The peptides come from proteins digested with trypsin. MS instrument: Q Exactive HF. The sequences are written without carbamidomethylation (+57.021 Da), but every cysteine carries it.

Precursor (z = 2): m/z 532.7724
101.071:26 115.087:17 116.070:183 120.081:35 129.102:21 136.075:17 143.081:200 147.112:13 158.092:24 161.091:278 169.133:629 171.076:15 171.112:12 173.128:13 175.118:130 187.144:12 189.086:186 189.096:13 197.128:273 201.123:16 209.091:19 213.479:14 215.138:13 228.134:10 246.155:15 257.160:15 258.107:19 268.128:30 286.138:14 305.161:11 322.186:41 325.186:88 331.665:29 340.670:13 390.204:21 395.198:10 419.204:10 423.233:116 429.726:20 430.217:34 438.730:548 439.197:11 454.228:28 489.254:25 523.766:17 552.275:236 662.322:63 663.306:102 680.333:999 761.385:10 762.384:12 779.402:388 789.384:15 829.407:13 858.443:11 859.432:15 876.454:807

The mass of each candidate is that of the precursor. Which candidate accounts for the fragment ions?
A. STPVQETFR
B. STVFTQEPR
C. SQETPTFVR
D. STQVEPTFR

Chosen: A (STPVQETFR). Tally of matched b and y ions: 13 for A, 5 for B, 2 for C and 7 for D.

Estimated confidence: 0.99
Peak identities: 680.333: y5, 876.454: y7, 169.133: internal PV-CO, 438.730: y7++, 779.402: y6, 161.091: a2, 197.128: internal PV, 552.275: y4, 189.086: b2, 175.118: y1, 423.233: y3, 663.306: y5-NH3, 325.186: internal PVQ, 662.322: y5-H2O, 322.186: y2, 120.081: immonium F, 430.217: y7-NH3++, 268.128: b3-H2O, 331.665: y5-H2O++, 454.228: internal PVQE, 101.071: immonium Q, 489.254: y8++, 158.092: y1-NH3, 390.204: y6++, 429.726: y7-H2O++, 258.107: internal QE, 523.766: precursor-H2O++, 859.432: y7-NH3, 171.076: b2-H2O, 286.138: b3, 340.670: y5++, 858.443: y7-H2O, 305.161: y2-NH3, 228.134: internal VQ, 761.385: y6-H2O